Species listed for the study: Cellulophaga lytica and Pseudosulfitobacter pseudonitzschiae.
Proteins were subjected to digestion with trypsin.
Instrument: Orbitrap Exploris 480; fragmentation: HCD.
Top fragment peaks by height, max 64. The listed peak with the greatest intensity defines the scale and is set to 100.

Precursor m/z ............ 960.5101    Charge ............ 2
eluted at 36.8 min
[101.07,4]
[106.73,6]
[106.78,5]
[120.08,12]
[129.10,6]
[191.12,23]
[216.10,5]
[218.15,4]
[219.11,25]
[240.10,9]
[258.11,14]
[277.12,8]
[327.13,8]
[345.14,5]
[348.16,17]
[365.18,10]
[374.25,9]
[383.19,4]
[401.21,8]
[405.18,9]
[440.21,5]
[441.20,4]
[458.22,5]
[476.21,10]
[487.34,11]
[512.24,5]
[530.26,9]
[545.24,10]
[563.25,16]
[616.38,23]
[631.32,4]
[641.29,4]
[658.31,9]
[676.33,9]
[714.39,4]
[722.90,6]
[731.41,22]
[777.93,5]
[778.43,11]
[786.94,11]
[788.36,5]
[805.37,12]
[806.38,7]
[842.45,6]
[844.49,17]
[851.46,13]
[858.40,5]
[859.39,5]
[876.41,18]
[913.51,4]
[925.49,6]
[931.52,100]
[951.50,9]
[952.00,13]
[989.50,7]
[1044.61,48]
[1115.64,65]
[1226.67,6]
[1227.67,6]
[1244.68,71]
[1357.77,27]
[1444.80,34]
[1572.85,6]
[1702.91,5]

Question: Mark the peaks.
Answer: y2 +AK at 218.15, y3 +R at 374.25, y4 +L at 487.34, y5 +E at 616.38, y6 +D at 731.41, y7 +L at 844.49, y8 +S at 931.52, y9 +I at 1044.61, y10 +A at 1115.64, y11 +E at 1244.68, y12 +L at 1357.77, y13 +S at 1444.80, y13(2+) at 722.90, y14(2+) +Q at 786.94, y15(2+) +E at 851.46, b2 +AF at 219.11, b3 +E at 348.16, b4 +Q at 476.21, b5 +S at 563.25, b6 +L at 676.33, b7 +E at 805.37, b8 +A at 876.41, b9 +I at 989.50, y1-H2O at 129.10, y8-H2O at 913.51, y11-H2O at 1226.67, y11-NH3 at 1227.67, y14-H2O(2+) at 777.93, y14-NH3(2+) at 778.43, y15-H2O(2+) at 842.45, b5-H2O at 545.24, b6-H2O at 658.31, b8-H2O at 858.40, b8-NH3 at 859.39, a2 at 191.12, precursor-H2O(2+) at 951.50, precursor-NH3(2+) at 952.00, int. QS at 216.10, int. EQ-H2O at 240.10, int. EQ at 258.11, int. FE at 277.12, int. EQS-H2O at 327.13, int. EQS at 345.14, int. FEQ at 405.18, int. EQSL at 458.22, immonium Q at 101.07, immonium F at 120.08

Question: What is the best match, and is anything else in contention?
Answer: AFEQSLEAISLDELRAK
Conf.: very high, 99%

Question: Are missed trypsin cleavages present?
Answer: 1, C-terminal to R15.

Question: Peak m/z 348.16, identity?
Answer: Ion: b3. m/z: 348.16. Corresponds to the first 3 residues (AFE), charge 1+.

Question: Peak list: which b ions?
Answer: b2, b3, b4, b5, b6, b7, b8 and b9.

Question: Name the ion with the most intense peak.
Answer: What appears at m/z 931.52 is y8, namely the last 8 residues (SLDELRAK), charge 1+.